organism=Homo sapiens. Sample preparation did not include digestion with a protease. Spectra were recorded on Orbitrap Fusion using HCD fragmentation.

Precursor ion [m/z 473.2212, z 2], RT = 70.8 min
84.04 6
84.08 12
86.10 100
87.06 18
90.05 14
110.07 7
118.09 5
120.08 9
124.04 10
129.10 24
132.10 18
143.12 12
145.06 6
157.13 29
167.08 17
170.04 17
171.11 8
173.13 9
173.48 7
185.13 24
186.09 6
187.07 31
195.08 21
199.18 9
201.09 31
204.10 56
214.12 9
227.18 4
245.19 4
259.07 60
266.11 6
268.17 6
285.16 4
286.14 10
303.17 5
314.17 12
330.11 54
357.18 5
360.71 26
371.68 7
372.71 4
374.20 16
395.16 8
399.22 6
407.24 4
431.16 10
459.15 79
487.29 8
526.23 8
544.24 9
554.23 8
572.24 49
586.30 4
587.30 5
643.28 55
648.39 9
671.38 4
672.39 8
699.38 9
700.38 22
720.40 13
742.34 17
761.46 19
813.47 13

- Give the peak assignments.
  90.05: y1, 204.10: y2, 303.17: y3, 374.20: y4, 487.29: y5, 259.07: b2, 330.11: b3, 459.15: b4, 572.24: b5, 643.28: b6, 742.34: b7, 186.09: y2-H2O, 187.07: y2-NH3, 285.16: y3-H2O, 286.14: y3-NH3, 357.18: y4-NH3, 195.08: b2-CH4SO, 266.11: b3-CH4SO, 395.16: b4-CH4SO, 554.23: b5-H2O, 84.04: a1, 431.16: a4, 544.24: a5, 143.12: int AV-CO, 157.13: int IA-CO, 171.11: int AV, 185.13: int IA, 201.09: int AE, 214.12: int VN, 314.17: int AEI, 86.10: imm(L/I), 87.06: imm(N)

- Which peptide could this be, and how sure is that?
  (pyro)-QM(ox)AEIAVNA 0.99